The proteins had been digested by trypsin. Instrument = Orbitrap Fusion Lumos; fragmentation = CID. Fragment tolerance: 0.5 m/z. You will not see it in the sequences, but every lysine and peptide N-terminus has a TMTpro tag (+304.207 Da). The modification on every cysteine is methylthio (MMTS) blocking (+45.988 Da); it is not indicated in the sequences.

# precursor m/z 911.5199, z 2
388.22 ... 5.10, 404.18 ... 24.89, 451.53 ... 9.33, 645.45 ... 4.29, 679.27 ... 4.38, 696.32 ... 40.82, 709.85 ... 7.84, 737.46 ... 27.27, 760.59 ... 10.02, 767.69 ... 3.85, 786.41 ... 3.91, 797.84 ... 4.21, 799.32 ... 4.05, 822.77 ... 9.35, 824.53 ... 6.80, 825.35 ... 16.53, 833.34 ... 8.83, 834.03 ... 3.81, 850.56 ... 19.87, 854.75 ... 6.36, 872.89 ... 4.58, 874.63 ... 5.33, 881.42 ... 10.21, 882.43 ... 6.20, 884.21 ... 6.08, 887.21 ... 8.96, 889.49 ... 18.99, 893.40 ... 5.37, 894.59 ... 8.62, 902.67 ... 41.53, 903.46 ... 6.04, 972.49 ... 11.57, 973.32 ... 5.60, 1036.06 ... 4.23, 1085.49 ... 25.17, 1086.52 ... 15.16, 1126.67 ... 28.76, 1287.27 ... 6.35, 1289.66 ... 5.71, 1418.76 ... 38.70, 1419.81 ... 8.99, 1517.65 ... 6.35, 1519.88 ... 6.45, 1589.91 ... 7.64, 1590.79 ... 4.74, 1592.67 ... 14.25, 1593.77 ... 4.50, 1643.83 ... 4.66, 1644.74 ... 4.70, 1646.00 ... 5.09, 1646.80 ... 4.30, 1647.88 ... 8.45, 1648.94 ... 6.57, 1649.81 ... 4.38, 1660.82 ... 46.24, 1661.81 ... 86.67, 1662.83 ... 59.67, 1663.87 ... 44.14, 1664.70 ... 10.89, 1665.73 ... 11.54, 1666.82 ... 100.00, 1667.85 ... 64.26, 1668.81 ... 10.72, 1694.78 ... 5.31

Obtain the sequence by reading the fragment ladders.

The precursor ion at m/z 911.5199 carries charge 2+, so its neutral mass is 1821.025 Da.

y series (read from the C-terminus; start 19.018, water plus a proton):
y? 404.18: +385.16 = a stretch of undetermined residues
y? 696.32: +292.14 = maybe E + Y; order not shown
y? 825.35: +129.03 = E
y? 972.49: +147.14 = F
y? 1085.49: +113.00 = L/I
Last y ion to MH+: 736.54 = K(+304.21) with the terminal +304.21

Start at 1.007 (a proton) and follow the b series from the N-terminus:
b1 737.46: +736.45 = K(+304.21) with the terminal +304.21
b2 850.56: +113.10 = L/I
b4 1126.67: +276.11 = maybe E + F, or E + M(+15.99), or L/I + Y; order not shown
b5 1289.66: +162.99 = Y
b6 1418.76: +129.10 = E
b7 1519.88: +101.12 = T
b8 1647.88: +128.00 = Q
Subtracting water and the last b ion from MH+: 156.14 = R

With a calculated mass of 1821.028 Da, KIFEYETQR is the matched peptide. The steps do not tell L from I, so the letters chosen there are not shown by the ladders.

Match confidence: 0.99
Identified fragments:
902.67 prec-H2O++
696.32 y5+
1418.76 b6+
1126.67 b4+
737.46 b1+
1085.49 y8+
404.18 y3+
850.56 b2+
825.35 y6+
1086.52 y8+ iso1
972.49 y7+
760.59 b7++
1419.81 b6+ iso1
1647.88 b8+
709.85 b6++
824.53 b8++
1648.94 b8+ iso1
1519.88 b7+
1289.66 b5+
973.32 y7+ iso1
679.27 y5-NH3+
645.45 b5++